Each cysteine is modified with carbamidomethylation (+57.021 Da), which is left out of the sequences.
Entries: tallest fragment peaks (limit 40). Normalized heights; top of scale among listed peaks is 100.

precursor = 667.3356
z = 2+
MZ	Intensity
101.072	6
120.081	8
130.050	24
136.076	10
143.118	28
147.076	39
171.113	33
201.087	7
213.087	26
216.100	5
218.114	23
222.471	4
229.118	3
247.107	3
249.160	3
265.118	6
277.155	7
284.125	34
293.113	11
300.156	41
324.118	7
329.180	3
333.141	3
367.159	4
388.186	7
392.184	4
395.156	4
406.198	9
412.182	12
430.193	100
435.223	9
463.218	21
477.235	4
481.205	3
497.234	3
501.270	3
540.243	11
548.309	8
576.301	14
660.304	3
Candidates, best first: {"AVEYILSQPDAQ": 0.99}
Formula: C59H92N14O21
Explained intensity: 92%
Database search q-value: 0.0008
Species: Verticillium dahliae
Precursor neutral mass: 1332.657 Da
Fragment matches: [(101.072, "immonium Q"), (130.050, "y1-NH3"), (136.076, "immonium Y"), (143.118, "a2"), (147.076, "y1"), (171.113, "b2"), (201.087, "y2-NH3"), (213.087, "int PD"), (216.100, "int SQ"), (218.114, "y2"), (229.118, "int VE"), (249.160, "int YI-CO"), (265.118, "int EY-CO"), (277.155, "int YI"), (284.125, "int PDA"), (293.113, "int EY"), (300.156, "b3"), (329.180, "int LSQ"), (333.141, "y3"), (388.186, "int EYI-H2O"), (392.184, "int VEY"), (406.198, "int EYI"), (412.182, "y4-H2O"), (430.193, "y4"), (435.223, "a4"), (463.218, "b4"), (540.243, "y5-H2O"), (548.309, "a5"), (576.301, "b5")]

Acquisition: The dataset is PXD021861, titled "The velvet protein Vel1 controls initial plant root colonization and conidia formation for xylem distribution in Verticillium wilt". Taxon: Verticillium dahliae JR2. The study characterises the four velvet proteins of the plant-pathogenic fungus Verticillium dahliae (Vel1, Vel2, Vel3, Vos1) in development, secondary metabolism and tomato infection. For the proteomics part, GFP-tagged velvet proteins were affinity-purified from vegetative mycelium with GFP-Trap beads and compared with free GFP and wild-type controls to find interaction partners. Recorded for this sample: strain: JR2; material: mycelium; medium: potato dextrose medium; time: 72 h growth; extract: GFP-Trap affinity pull-down. Cleavage enzyme: trypsin. Source instrument: Q Exactive HF. Fragments with a clear isotope pattern were recalculated as singly charged ions.